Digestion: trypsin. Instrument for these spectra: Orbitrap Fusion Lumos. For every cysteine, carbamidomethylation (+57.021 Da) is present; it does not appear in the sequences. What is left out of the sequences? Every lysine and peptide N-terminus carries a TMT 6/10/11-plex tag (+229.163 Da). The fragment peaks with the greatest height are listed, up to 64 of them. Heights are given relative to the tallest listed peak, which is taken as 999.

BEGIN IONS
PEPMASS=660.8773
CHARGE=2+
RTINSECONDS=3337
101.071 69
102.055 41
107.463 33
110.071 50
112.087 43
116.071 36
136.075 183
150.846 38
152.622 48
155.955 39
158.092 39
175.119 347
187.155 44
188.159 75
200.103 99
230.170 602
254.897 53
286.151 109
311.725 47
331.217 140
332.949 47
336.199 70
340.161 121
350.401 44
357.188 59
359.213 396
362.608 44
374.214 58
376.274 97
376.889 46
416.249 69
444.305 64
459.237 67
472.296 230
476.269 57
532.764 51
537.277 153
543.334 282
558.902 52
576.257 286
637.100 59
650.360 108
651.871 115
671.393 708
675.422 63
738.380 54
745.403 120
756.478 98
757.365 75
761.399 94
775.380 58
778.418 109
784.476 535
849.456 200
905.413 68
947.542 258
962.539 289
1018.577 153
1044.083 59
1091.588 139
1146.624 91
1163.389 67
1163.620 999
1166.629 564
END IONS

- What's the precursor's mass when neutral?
  M = (m/z − 1.00728) × 2 = 1319.740 Da.

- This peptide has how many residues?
  It contains 9 residues.

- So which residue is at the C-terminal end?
  Arginine (R).

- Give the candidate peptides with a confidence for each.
  - ELAQIYAQR: near certain

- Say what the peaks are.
  175.119 is y1+ +R, 374.214 is y3+ +AQ, 537.277 is y4+ +Y, 650.360 is y5+ +I, 778.418 is y6+ +Q, 849.456 is y7+ +A, 962.539 is y8+ +L, 359.213 is b1+ +E, 472.296 is b2+ +L, 543.334 is b3+ +A, 671.393 is b4+ +Q, 784.476 is b5+ +I, 947.542 is b6+ +Y, 1018.577 is b7+ +A, 1146.624 is b8+ +Q, 158.092 is y1-NH3+, 286.151 is y2-NH3+, 357.188 is y3-NH3+, 761.399 is y6-NH3+, 331.217 is a1+, 444.305 is a2+, 756.478 is a5+, 651.871 is precursor-H2O++, 200.103 is internal-AQ, 101.071 is imm Q, 102.055 is imm E, 112.087 is imm R-NH3, 136.075 is imm Y, 230.170 is intact tag

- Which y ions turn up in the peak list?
  y1, y3, y4, y5, y6, y7 and y8.

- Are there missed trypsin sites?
  Zero missed sites.

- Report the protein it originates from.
  Omega-amidase NIT2 (NIT2, A0ABI7X7W6), residues 167 to 175.

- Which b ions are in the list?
  b1, b2, b3, b4, b5, b6, b7 and b8.